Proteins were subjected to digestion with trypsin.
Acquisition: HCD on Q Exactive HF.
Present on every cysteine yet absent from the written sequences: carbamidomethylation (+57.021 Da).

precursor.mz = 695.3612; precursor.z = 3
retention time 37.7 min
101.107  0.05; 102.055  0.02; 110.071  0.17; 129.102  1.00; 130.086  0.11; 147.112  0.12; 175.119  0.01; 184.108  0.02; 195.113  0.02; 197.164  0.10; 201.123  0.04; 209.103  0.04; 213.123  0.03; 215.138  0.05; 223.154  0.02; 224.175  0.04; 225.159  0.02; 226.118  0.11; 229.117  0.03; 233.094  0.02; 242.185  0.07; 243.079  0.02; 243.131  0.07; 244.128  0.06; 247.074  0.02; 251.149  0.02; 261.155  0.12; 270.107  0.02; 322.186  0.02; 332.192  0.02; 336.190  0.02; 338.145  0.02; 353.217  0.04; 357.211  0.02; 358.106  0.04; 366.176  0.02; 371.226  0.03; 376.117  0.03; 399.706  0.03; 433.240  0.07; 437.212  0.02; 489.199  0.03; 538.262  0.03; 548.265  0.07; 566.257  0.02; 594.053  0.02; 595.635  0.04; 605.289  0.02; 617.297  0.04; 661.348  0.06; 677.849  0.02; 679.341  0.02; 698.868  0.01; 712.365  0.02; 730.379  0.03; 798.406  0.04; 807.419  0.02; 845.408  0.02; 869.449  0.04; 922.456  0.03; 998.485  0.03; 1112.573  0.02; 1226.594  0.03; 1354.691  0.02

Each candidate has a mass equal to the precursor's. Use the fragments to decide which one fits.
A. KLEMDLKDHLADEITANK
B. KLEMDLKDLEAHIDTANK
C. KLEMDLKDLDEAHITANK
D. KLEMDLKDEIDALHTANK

Answer: B, KLEMDLKDLEAHIDTANK. Matched b and y fragment ions: 11 for A, 18 for B, 12 for C and 12 for D.

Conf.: 99%
Peak identities: a1 = 101.107; immonium E = 102.055; immonium H = 110.071; y1-H2O = 129.102; y1-NH3 = 130.086; y1 = 147.112; b2-H2O = 224.175; b2-NH3 = 225.159; b2 = 242.185; y2-NH3 = 244.128; y2 = 261.155; int AHI = 322.186; y3 = 332.192; int EAH = 338.145; b3-H2O = 353.217; int DLK = 357.211; int EMD-H2O = 358.106; int HID = 366.176; b3 = 371.226; int EMD = 376.117; y7++ = 399.706; y4 = 433.240; int AHID = 437.212; int LEMD = 489.199; y5 = 548.265; y11-NH3++ = 605.289; b5 = 617.297; y6 = 661.348; y12++ = 677.849; b12++ = 712.365; b6 = 730.379; y7 = 798.406; y8 = 869.449; y9 = 998.485; y11 = 1226.594; y12 = 1354.691